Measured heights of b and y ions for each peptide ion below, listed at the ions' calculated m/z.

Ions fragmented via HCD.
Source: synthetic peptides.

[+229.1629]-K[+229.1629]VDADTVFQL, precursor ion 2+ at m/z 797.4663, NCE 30
260.160|0.120(y2) 407.229|0.110(y3) 494.297|0.530(b5^2+) 544.821|0.530(b6^2+) 587.428|0.030(b1) 594.355|1.000(b7^2+)
667.890|0.670(b8^2+) 686.497|0.020(b2) 731.919|0.560(b9^2+) 801.523|0.120(b3) 987.588|0.110(b5) 1088.635|0.110(b6)
1187.704|0.230(b7) 1334.772|0.120(b8)

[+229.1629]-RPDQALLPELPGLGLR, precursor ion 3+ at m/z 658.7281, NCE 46
175.119|0.230(y1) 193.639|0.020(b1^2+) 288.203|0.010(y2) 299.679|1.000(b3^2+) 306.695|0.030(y6^2+) 345.224|0.050(y3)
363.708|0.410(b4^2+) 386.271|0.120(b1) 399.227|0.370(b5^2+) 455.769|0.220(b6^2+) 458.309|0.040(y4) 483.324|0.020(b2)
512.311|0.090(b7^2+) 515.330|0.140(y5) 560.837|0.010(b8^2+) 598.351|0.320(b3) 612.383|0.500(y6) 625.359|0.030(b9^2+)
725.467|0.210(y7) 726.410|0.150(b4) 797.447|0.200(b5) 854.509|0.090(y8) 910.531|0.130(b6) 951.562|0.310(y9)
1023.615|0.050(b7) 1064.646|0.040(y10) 1177.730|0.010(y11) 1249.710|0.020(b9)

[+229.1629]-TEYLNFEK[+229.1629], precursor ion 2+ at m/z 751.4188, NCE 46
331.218|0.370(b1) 376.276|0.280(y1) 460.260|1.000(b2) 505.318|0.110(y2) 623.324|0.470(b3) 652.387|0.090(y3)
736.408|0.160(b4) 766.430|0.060(y4) 850.451|0.140(b5) 879.514|0.020(y5) 997.519|0.010(b6)

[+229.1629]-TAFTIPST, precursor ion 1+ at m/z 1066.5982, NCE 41
207.098|0.020(y2) 304.150|0.030(y3) 331.218|0.470(b1) 402.255|0.730(b2) 549.323|1.000(b3) 650.371|0.380(b4)
763.455|0.020(b5)